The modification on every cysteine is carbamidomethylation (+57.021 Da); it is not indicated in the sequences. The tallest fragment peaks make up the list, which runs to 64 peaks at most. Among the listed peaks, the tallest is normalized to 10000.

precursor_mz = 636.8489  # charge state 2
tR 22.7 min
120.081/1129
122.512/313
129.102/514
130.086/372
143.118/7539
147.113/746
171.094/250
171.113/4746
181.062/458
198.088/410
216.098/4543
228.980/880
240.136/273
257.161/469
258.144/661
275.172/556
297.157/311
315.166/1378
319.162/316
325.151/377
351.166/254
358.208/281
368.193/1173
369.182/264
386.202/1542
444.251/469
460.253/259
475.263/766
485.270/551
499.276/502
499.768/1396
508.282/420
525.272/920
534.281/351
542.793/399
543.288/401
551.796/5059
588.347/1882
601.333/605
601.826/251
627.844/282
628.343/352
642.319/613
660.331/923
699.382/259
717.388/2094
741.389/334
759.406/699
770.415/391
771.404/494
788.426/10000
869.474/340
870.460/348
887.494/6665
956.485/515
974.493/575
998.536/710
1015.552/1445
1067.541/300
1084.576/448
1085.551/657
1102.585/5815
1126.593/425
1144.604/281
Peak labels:
y1 +K	147.11
y3 +GD	319.16
y4 +R	475.26
y5 +L	588.35
y6 +E	717.39
y7 +A	788.43
y8 +V	887.49
y8²⁺	444.25
y9 +Q	1015.55
y9²⁺	508.28
y10 +S	1102.59
y10²⁺	551.80
y11²⁺ +V	601.33
b2 +AV	171.11
b3 +S	258.14
b4 +Q	386.20
b5 +V	485.27
b11	1126.59
y1-H2O	129.10
y1-NH3	130.09
y6-H2O	699.38
y7-H2O	770.42
y7-NH3	771.40
y8-NH3	870.46
y9-NH3	998.54
y9-H2O²⁺	499.28
y9-NH3²⁺	499.77
y10-H2O	1084.58
y10-NH3	1085.55
y10-H2O²⁺	542.79
y10-NH3²⁺	543.29
b3-H2O	240.14
b4-H2O	368.19
b4-NH3	369.18
a2	143.12
a4	358.21
parent-H2O²⁺	627.84
parent-NH3²⁺	628.34
SQ-H2O internal	198.09
SQ internal	216.10
VSQ-H2O internal	297.16
VSQ internal	315.17
Candidates:
1. AVSQVAELRGDK, probability 0.99
Chemical formula: C53H93N17O19
Precursor error: -0.1 ppm
Precursor neutral mass: 1271.683 Da

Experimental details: Recorded for this sample: organism: Metallosphaera javensis and Candidatus Micrarchaeota ARM-1; material: whole cells; treatment: co-culture with symbiont ARM-1. Proteins were digested with trypsin. Acquisition: HCD on Orbitrap Exploris 480.